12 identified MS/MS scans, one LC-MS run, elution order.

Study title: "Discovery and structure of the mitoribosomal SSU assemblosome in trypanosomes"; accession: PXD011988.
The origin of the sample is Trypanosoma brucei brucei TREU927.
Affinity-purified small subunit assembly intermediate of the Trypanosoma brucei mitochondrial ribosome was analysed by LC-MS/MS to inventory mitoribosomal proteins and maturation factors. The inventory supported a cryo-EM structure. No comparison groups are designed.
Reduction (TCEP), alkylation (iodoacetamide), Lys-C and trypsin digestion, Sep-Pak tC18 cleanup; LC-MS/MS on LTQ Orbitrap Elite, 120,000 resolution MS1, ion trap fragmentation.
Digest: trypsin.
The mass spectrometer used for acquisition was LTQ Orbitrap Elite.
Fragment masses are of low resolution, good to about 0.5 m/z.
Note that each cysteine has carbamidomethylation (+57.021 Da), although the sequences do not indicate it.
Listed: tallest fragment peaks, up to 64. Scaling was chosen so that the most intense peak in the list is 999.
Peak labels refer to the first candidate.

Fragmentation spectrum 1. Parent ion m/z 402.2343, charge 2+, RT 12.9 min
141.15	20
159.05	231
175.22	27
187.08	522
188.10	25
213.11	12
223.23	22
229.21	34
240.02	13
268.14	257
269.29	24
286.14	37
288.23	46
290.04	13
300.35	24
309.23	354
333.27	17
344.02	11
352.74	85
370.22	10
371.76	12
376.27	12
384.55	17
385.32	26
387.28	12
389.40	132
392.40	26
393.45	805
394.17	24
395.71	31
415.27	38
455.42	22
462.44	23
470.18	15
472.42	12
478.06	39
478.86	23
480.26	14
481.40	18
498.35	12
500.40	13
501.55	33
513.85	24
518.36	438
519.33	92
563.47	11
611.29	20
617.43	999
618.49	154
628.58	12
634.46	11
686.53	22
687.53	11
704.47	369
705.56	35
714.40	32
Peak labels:
ion	m/z
a2	159.05
y1	175.22
b2	187.08
b3-H2O	268.14
b3	286.14
y2	288.23
y5^2+	309.23
y6^2+	352.74
y3	389.40
parent-H2O^2+	393.45
b4	415.27
y4	518.36
y4 isotope	519.33
y5	617.43
y5 isotope	618.49
y6-H2O	686.53
y6-H2O isotope	687.53
y6	704.47
y6 isotope	705.56
Best match: VSVETLR
How sure: 99%
Next best: none close
Calculated mass: 802.4549 Da
Precursor mass error: -1.0 ppm
Intensity explained: 87%
Protein match: Uncharacterized protein (30M24.380, Q586P5)

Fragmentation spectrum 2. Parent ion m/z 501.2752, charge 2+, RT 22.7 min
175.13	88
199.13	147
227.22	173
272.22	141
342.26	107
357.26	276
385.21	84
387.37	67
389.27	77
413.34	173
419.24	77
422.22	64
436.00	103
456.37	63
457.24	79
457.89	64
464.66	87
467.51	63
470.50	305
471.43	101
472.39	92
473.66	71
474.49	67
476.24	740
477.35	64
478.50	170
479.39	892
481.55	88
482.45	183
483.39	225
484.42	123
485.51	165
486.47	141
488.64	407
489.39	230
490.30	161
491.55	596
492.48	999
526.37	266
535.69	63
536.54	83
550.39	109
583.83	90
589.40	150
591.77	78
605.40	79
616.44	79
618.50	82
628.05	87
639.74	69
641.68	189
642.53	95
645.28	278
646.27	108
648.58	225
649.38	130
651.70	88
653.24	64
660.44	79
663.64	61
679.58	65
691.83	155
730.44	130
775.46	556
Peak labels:
ion	m/z
y1	175.13
a2	199.13
b2	227.22
y2	272.22
b3	342.26
b4	413.34
y3	419.24
y4	476.24
y4 isotope	477.35
parent-H2O^2+	492.48
b5	526.37
y5	589.40
y6	660.44
b7	730.44
y7	775.46
Best match: ILDALGM[Oxidation]PR
How sure: 99%
Next best: none close
Calculated mass: 1000.5376 Da
Precursor mass error: -1.7 ppm
Intensity explained: 35%
Protein match: Enoyl-CoA hydratase/isomerase domain-containing protein (Tb11.01.1910, Q383R4)

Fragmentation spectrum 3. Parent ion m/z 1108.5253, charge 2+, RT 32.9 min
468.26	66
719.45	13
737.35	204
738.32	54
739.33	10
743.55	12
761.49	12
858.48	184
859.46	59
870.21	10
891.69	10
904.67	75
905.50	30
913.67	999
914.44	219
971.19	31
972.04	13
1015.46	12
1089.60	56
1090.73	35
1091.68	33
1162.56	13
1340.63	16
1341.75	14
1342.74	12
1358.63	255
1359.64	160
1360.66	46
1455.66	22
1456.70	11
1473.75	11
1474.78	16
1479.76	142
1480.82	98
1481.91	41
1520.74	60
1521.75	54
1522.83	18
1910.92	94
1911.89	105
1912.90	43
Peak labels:
ion	m/z
y6	737.35
y6 isotope	738.32
b7	858.48
b7 isotope	859.46
y15-H2O^2+	904.67
y15^2+	913.67
y16^2+	971.19
y8	1015.46
y11-H2O	1340.63
y11-H2O isotope	1341.75
y11	1358.63
y11 isotope	1359.64
y12-H2O	1455.66
b12	1479.76
b12 isotope	1480.82
b16	1910.92
b16 isotope	1911.89
Best match: FKDPVRDPVFYDTQSDMR
How sure: 90%
Next best: none close
Calculated mass: 2215.0368 Da
Precursor mass error: -0.3 ppm
Intensity explained: 75%
Protein match: Uncharacterized protein (Tb05.45E22.350, Q57Z41)

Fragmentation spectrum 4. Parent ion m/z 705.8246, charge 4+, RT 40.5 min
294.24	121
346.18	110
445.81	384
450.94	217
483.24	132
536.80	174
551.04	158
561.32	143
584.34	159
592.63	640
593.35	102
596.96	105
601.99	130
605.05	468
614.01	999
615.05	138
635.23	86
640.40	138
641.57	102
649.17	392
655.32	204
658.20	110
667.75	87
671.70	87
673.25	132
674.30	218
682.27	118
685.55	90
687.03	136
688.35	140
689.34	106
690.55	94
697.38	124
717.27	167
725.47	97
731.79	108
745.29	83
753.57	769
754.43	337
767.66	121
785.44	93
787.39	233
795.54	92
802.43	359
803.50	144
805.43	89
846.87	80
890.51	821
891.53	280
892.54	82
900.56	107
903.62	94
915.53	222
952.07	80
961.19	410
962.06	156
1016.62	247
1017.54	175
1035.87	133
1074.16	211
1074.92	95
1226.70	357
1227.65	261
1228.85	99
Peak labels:
ion	m/z
b3-NH3	346.18
y8^2+	450.94
y5	561.32
y6	674.30
y7-H2O	785.44
y8	900.56
b15^2+	903.62
b16-H2O^2+	952.07
b16^2+	961.19
y18^2+	1035.87
b18^2+	1074.16
Best match: HQPCEVGGLWEHCTNDPEIVLDSK
How sure: 90%
Next best: none close
Calculated mass: 2819.2643 Da
Precursor mass error: +1.8 ppm
Intensity explained: 14%
Protein match: Uncharacterized protein (Tb06.3A7.1270, Q585A3)

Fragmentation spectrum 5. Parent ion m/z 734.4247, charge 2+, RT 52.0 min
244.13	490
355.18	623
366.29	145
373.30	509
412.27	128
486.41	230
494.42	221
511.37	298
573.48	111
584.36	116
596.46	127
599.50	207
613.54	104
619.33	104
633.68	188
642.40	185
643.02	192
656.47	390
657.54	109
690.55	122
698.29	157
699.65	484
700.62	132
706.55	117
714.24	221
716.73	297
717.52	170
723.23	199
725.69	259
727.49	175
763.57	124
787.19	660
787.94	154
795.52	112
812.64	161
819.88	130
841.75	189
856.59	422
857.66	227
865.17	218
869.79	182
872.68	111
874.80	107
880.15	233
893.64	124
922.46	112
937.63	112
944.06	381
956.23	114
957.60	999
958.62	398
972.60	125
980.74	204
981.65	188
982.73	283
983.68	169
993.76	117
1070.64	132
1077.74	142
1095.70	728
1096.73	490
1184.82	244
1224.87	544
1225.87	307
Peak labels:
ion	m/z
y2	244.13
y3	373.30
y4	486.41
b5-NH3	494.42
b5	511.37
y5	599.50
y12^2+	642.40
y6	656.47
y6 isotope	657.54
parent-H2O^2+	725.69
y7	727.49
b8-NH3	795.52
b8	812.64
y8	856.59
y8 isotope	857.66
y9	957.60
y9 isotope	958.62
b10	982.73
b10 isotope	983.68
y10	1070.64
b11-H2O	1077.74
b11	1095.70
b11 isotope	1096.73
y11	1184.82
b12	1224.87
b12 isotope	1225.87
Best match: ALVNLTEAGILEPK
How sure: 99%
Next best: none close
Calculated mass: 1466.8344 Da
Precursor mass error: +0.3 ppm
Intensity explained: 54%
Protein match: Uncharacterized protein (Tb11.01.2490, Q383K7)

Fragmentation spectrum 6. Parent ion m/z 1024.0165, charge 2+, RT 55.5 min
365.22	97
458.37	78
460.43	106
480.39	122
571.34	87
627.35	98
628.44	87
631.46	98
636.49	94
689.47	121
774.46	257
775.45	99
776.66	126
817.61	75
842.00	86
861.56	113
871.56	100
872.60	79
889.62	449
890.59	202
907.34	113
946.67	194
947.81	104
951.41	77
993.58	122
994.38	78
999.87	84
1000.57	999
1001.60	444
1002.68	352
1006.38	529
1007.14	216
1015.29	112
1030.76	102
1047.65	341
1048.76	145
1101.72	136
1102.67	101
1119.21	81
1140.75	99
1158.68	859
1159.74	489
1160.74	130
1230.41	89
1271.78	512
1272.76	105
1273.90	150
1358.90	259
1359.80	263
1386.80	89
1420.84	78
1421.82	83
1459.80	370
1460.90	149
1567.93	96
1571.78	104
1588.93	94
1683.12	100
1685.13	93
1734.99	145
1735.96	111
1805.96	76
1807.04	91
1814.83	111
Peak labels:
ion	m/z
y3	365.22
b4	460.43
y4	480.39
y5	627.35
y11^2+	636.49
b6	689.47
y6	774.46
y6 isotope	775.45
b7	776.66
b8	889.62
b8 isotope	890.59
b9	946.67
b9 isotope	947.81
y8	1000.57
y8 isotope	1001.60
parent-H2O^2+	1015.29
b10-NH3	1030.76
b10	1047.65
b10 isotope	1048.76
y9	1101.72
y9 isotope	1102.67
y10-H2O	1140.75
y10	1158.68
y10 isotope	1159.74
y11	1271.78
y11 isotope	1272.76
b12	1273.90
y12	1358.90
y12 isotope	1359.80
b13	1420.84
b13 isotope	1421.82
y13	1459.80
y13 isotope	1460.90
b14	1567.93
b15	1683.12
y15	1734.99
y15 isotope	1735.96
y16	1805.96
y16 isotope	1807.04
Best match: KIAFQTSLGTPEFFDMSK
How sure: 99%
Next best: none close
Calculated mass: 2046.0132 Da
Precursor mass error: +2.6 ppm
Intensity explained: 73%
Protein match: Uncharacterized protein (Tb09.211.2430, Q38DR3)

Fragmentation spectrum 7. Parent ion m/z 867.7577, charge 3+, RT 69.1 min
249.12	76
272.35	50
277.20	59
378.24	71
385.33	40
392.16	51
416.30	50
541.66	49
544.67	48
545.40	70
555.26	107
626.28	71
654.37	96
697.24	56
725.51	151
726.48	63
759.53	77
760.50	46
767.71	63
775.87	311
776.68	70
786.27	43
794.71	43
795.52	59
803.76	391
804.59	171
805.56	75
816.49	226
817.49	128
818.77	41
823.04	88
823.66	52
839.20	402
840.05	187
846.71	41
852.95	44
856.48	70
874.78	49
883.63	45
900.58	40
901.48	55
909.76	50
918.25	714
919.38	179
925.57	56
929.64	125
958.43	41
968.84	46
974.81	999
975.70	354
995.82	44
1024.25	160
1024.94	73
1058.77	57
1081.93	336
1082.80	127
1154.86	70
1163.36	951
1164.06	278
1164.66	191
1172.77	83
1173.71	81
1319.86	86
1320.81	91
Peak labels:
ion	m/z
a2	249.12
y2	272.35
b2	277.20
y3	385.33
b4	555.26
b5	654.37
y12^2+	725.51
y21^3+	775.87
y6	795.52
y14^2+ or b15^2+	803.76
y15^2+	839.20
y17^2+	918.25
b8	925.57
y18^2+	974.81
y19^2+	1024.25
y20^2+	1081.93
y21^2+	1163.36
Best match: YIYDVLSAAGVGEHMAECLHLPR
How sure: 99%
Next best: none close
Calculated mass: 2600.2516 Da
Precursor mass error: -0.1 ppm
Intensity explained: 54%
Protein match: GTP-binding protein, putative (Tb09.211.0810, Q38E75)

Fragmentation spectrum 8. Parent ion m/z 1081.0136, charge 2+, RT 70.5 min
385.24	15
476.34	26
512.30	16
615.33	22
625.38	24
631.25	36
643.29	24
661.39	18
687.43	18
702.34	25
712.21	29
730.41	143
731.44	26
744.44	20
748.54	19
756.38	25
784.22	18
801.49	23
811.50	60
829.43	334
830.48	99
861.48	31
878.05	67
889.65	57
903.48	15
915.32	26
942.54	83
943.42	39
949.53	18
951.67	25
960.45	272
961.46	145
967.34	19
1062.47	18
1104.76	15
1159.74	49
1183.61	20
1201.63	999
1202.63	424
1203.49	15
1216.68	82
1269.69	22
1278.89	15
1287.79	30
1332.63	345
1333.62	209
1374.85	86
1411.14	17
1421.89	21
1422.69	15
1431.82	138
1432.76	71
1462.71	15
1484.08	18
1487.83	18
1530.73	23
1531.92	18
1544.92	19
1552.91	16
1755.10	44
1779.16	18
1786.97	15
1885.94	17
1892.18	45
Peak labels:
ion	m/z
y4	476.34
b5	631.25
a6	702.34
b6-H2O	712.21
b6	730.41
b6 isotope	731.44
a7	801.49
b7-H2O	811.50
b7	829.43
b7 isotope	830.48
y7	903.48
b8-H2O	942.54
b8	960.45
b8 isotope	961.46
y10-H2O	1183.61
y10	1201.63
y10 isotope	1202.63
y11	1332.63
y11 isotope	1333.62
y12	1431.82
y12 isotope	1432.76
y13	1530.73
y13 isotope	1531.92
b16	1885.94
Best match: DIWSEVVMPSNYTYTVEK
How sure: 99%
Next best: none close
Calculated mass: 2160.0085 Da
Precursor mass error: +1.9 ppm
Intensity explained: 77%
Protein match: Translation elongation factor KOW-like domain-containing protein (Tb03.30P12.340, Q57ZD8)

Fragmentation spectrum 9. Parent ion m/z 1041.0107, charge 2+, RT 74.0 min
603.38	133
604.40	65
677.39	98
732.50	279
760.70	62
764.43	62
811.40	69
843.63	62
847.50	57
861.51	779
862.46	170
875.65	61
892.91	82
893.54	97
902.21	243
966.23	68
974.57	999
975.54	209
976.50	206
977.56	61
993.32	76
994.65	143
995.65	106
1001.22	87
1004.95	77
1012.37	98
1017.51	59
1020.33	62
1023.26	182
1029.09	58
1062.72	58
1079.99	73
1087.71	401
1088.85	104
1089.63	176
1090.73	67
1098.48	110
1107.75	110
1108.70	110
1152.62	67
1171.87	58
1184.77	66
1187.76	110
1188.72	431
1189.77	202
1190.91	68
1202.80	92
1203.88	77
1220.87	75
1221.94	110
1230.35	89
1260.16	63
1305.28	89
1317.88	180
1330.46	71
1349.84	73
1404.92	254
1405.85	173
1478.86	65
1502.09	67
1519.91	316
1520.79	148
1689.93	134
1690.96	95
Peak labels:
ion	m/z
y5	603.38
y5 isotope	604.40
b6	677.39
y6	732.50
y13^2+	760.70
b7	764.43
y7-H2O	843.63
y7	861.51
y7 isotope	862.46
b8-H2O	875.65
b8	893.54
y16^2+	902.21
y8	974.57
y8 isotope	975.54
b9	994.65
b9 isotope	995.65
y9	1087.71
y9 isotope	1088.85
b10-H2O	1089.63
b10-H2O isotope	1090.73
b10	1107.75
y10-NH3	1171.87
y10	1188.72
y10 isotope	1189.77
b11-H2O	1202.80
b11-H2O isotope	1203.88
b11	1220.87
y11	1317.88
b12	1349.84
y12	1404.92
y12 isotope	1405.85
b13	1478.86
y13	1519.91
y13 isotope	1520.79
y15	1689.93
y15 isotope	1690.96
Best match: MFLGLDSETLLEEDEALR
How sure: 99%
Next best: none close
Calculated mass: 2080.0034 Da
Precursor mass error: +1.6 ppm
Intensity explained: 74%
Protein match: Uncharacterized protein (Tb11.18.0007, Q386T7)

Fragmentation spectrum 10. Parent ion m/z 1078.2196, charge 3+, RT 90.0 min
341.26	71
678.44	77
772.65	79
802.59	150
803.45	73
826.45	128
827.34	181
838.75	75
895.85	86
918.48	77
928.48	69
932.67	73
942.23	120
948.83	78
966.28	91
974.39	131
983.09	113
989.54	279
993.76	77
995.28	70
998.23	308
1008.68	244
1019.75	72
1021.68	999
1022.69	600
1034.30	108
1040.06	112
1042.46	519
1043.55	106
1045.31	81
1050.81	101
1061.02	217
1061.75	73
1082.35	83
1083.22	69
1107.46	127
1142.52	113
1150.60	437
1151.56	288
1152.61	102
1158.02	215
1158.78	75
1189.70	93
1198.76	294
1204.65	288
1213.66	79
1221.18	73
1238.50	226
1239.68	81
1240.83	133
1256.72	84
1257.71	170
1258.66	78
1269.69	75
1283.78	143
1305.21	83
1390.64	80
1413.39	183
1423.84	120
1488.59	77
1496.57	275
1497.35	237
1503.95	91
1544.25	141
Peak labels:
ion	m/z
b3	341.26
b8	826.45
b18^2+	928.48
y9	1021.68
y9 isotope	1022.69
b20^2+	1042.46
y20^2+	1082.35
y10	1150.60
y10 isotope	1151.56
b23-H2O^2+	1189.70
b23^2+	1198.76
b12	1256.72
y26^2+	1390.64
b14-H2O	1423.84
b29^2+	1544.25
Best match: VQLLDSAVDESVANDAIDNLEPSYLTSLIK
How sure: 90%
Next best: none close
Calculated mass: 3231.6398 Da
Precursor mass error: -0.9 ppm
Intensity explained: 39%
Protein match: Pentacotripeptide-repeat region of PRORP domain-containing protein (Tb09.211.3720, Q38DD7)

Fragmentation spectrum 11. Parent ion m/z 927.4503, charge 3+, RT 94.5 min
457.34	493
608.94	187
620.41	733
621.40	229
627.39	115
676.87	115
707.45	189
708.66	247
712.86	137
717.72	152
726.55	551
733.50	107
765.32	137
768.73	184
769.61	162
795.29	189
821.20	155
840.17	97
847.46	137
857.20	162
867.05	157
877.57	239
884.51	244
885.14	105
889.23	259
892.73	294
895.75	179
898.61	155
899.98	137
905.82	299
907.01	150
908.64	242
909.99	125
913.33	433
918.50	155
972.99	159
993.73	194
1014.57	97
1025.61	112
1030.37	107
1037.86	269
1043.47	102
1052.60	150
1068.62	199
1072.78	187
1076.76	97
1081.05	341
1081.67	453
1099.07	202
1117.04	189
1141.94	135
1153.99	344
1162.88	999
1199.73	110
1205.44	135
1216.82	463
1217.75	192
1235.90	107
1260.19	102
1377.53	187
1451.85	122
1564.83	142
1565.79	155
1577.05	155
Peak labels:
ion	m/z
y4	457.34
y11^2+	608.94
y5	620.41
y5 isotope	621.40
b10^2+	676.87
y6	707.45
b11^2+	726.55
y8	877.57
y16^2+	909.99
b17^2+	1037.86
b18^2+	1081.05
b19^2+	1162.88
y20^2+ or y11-NH3	1199.73
y11	1216.82
y11 isotope	1217.75
b11	1451.85
b12	1564.83
b12 isotope	1565.79
Best match: NMHFWDMIYNVIPELGLSYPGQR
How sure: 90%
Next best: none close
Calculated mass: 2779.3251 Da
Precursor mass error: +1.4 ppm
Intensity explained: 41%
Protein match: AMP-dependent synthetase/ligase domain-containing protein (Tb06.4M18.120, Q584V5)

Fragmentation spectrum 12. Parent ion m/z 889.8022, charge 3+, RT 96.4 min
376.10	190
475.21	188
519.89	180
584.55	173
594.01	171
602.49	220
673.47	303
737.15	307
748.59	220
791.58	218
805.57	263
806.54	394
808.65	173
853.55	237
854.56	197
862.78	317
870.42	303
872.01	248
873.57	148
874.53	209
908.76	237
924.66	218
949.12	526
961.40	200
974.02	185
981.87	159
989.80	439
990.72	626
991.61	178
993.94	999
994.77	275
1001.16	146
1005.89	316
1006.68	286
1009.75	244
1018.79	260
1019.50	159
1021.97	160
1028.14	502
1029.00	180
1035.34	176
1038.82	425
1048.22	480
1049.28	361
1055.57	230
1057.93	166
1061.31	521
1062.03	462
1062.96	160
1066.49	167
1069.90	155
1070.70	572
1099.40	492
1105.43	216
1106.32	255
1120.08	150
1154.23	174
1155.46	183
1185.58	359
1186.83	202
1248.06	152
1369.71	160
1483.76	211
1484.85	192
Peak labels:
ion	m/z
y6	602.49
y7	673.47
b9	853.55
b10	924.66
b11	1055.57
b25^2+	1155.46
y13	1185.58
b14	1369.71
Best match: LNPAAALAMAMNAELPSLGSAAATALAR
How sure: 90%
Next best: none close
Calculated mass: 2666.3884 Da
Precursor mass error: -1.4 ppm
Intensity explained: 11%
Protein match: Pseudouridine synthase RsuA/RluA-like domain-containing protein (Tb03.30P12.1220, Q57Z98)